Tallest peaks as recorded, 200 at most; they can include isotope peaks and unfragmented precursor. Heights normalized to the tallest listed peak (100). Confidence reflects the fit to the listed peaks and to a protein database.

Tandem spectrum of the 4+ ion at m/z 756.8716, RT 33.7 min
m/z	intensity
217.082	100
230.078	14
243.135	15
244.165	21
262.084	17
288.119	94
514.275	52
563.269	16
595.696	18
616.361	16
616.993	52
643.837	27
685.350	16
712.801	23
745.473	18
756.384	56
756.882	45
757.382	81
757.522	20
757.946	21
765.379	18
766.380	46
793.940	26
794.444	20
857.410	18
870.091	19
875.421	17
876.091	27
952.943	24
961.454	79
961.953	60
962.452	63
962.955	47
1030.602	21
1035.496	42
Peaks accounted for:
mz,ion
514.275,y5
765.379,y7 +HN
961.454,y18++
875.421,y25+++
217.082,b2 +SE
288.119,b3 +A
870.091,b25+++
952.943,y18-NH3++
961.953,y18++ iso1
962.452,y18++ iso2
962.955,y18++ iso3
Candidate peptides:
1. SEALGVGDVKFPSEMNAQGDKVHNPAGNR - fairly confident
Modified residues: none; Precursor error: +1.8 ppm; Bond coverage: 7 of 28; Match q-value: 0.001; Protein's organism: Mus musculus; Precursor neutral mass: 3023.457 Da

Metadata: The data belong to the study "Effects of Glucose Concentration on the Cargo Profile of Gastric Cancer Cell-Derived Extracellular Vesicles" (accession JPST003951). The biological material was derived from Mus musculus. Conditions of this sample: strain: GAN-KP gastric cancer cells; material: extracellular vesicles from conditioned medium. Protein cleavage by trypsin. Acquisition instrument: Q Exactive.